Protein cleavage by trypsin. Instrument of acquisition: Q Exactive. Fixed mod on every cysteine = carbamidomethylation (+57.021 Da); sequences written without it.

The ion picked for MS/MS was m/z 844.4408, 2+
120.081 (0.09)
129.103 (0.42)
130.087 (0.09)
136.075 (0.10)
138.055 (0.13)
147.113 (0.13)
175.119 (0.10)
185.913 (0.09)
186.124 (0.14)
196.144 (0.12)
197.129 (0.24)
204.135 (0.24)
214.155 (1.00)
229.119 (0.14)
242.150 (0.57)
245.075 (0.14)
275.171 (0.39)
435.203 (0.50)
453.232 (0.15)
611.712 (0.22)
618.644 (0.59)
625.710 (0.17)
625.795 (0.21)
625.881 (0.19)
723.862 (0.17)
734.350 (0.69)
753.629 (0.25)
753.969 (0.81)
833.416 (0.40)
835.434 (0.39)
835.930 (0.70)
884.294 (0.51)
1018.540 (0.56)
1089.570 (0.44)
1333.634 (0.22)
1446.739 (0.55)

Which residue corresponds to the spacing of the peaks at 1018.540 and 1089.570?
The observed gap, 71.030, agrees with the residue mass of alanine (A), 71.037.

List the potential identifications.
QILDEAGKVGELCAGK
Match probability: 99%

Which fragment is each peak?
129.103 = y1-H2O; 130.087 = y1-NH3; 147.113 = y1; 186.124 = y2-H2O; 204.135 = y2; 214.155 = a2; 229.119 = internal-LD; 242.150 = b2; 245.075 = internal-DE; 275.171 = y3; 435.203 = y4; 453.232 = b4-NH3; 723.862 = y14++; 734.350 = y7; 833.416 = y8; 835.434 = parent-H2O++; 835.930 = parent-NH3++; 1018.540 = y10; 1089.570 = y11; 1333.634 = y13; 1446.739 = y14